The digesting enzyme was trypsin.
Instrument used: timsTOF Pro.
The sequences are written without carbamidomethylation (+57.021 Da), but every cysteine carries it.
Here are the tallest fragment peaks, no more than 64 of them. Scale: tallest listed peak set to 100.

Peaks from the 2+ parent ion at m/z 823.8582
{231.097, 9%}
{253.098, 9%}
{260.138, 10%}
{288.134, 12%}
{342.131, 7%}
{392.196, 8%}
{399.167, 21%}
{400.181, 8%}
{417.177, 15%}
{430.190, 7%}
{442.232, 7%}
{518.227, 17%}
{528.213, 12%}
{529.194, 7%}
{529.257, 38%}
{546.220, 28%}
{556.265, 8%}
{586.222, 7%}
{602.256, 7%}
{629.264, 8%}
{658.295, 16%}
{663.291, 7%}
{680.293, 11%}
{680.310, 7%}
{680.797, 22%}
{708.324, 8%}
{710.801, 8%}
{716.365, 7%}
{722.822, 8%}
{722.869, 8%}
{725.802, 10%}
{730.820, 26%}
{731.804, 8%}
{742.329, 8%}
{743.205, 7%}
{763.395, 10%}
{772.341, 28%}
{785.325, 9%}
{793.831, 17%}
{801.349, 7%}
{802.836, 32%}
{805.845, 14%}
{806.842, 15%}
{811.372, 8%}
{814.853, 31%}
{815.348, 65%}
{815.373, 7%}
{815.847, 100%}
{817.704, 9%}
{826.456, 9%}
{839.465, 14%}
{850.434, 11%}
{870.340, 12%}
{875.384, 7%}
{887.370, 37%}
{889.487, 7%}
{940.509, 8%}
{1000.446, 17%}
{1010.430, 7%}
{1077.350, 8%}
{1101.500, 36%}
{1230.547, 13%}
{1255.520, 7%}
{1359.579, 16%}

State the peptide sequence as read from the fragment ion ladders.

The precursor at m/z 823.8582, charge 2+, has a neutral mass of 1645.702 Da.

Here is the y series, read from the C-terminus and starting from water plus a proton (19.018):
y 392.196: +373.178 = a gap of unknown composition
y 529.257: +137.061 = H
y 658.295: +129.038 = E
y 772.341: +114.046 = N
y 887.370: +115.029 = D
y 1000.446: +113.076 = L/I
y 1101.500: +101.054 = T
y 1230.547: +129.047 = E
y 1359.579: +129.032 = E
Step from the final y ion to the whole peptide (MH+): 287.13 = a gap consistent with M + R, or T + W

b series | from N-terminus | start H+ (1.007):
b2 288.134: +287.127 = a gap consistent with M + R, or T + W
b3 417.177: +129.043 = E
b4 546.220: +129.043 = E
b 875.384: +329.164 = a gap of unknown composition
b 1255.520: +380.136 = a gap of unknown composition
From the end of the b ladder to the whole peptide (MH+, less water): 373.18 = a gap of unknown composition

Putting the steps together: {287.127}EETLDNEH{373.178}. This is not a full sequence. Leu and Ile weigh the same, so both are written L.

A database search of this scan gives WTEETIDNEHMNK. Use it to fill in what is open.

287.127: WT, 287.127 by calculation
373.178: MNK, 373.178 by calculation
The peptide's calculated mass is 1645.704 Da.

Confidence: almost certain
Labelled peaks: 392.196 (y3) | 529.257 (y4) | 658.295 (y5) | 772.341 (y6) | 887.370 (y7) | 1000.446 (y8) | 1101.500 (y9) | 1230.547 (y10) | 1359.579 (y11) | 680.293 (y11^2+) | 730.820 (y12^2+) | 288.134 (b2) | 417.177 (b3) | 546.220 (b4) | 875.384 (b7) | 1255.520 (b10) | 870.340 (y7-NH3) | 399.167 (b3-H2O) | 528.213 (b4-H2O) | 629.264 (b5-H2O) | 742.329 (b6-H2O) | 260.138 (a2) | 518.227 (a4) | 814.853 (precursor-H2O^2+) | 815.348 (precursor-NH3^2+) | 231.097 (internal TE) | 815.847 (precursor-NH3^2+ M+1)